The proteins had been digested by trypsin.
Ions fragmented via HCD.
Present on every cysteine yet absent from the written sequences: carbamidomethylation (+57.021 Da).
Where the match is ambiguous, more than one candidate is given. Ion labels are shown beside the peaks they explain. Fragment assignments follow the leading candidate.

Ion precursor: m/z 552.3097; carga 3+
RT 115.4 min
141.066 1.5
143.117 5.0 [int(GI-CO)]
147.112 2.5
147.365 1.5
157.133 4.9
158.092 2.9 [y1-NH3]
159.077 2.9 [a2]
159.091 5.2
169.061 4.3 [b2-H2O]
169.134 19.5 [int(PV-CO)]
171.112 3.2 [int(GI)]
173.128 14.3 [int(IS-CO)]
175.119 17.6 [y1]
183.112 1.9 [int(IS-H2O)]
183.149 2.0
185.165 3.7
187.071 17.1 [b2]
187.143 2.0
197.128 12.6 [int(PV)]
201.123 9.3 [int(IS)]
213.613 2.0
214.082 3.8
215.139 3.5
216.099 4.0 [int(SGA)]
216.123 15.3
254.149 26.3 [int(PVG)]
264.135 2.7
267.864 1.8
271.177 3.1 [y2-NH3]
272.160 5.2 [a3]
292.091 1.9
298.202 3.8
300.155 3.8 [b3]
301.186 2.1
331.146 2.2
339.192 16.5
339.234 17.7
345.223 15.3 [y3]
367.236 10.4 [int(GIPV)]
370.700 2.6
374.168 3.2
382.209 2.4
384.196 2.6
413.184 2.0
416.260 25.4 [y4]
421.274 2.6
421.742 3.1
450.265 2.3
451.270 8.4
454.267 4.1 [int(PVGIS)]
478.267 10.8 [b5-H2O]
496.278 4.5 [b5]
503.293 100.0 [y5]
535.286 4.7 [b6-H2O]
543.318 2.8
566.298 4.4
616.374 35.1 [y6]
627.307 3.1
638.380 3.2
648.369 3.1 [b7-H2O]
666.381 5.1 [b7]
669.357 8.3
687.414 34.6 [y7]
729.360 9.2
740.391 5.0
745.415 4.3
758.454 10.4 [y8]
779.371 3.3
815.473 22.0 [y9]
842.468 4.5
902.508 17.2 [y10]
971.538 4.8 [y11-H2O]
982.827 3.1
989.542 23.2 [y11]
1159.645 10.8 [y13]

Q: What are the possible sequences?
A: EGIPVGISSGAAISAGLR
Probability correct: 0.99

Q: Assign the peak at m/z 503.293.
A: That peak, m/z 503.293, is y5: the last 5 residues (SAGLR), charge 1+.

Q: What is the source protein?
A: cysteine synthase (B9G79_10430, A0A1Z3N940, Bdellovibrio bacteriovorus), residues 259 to 276.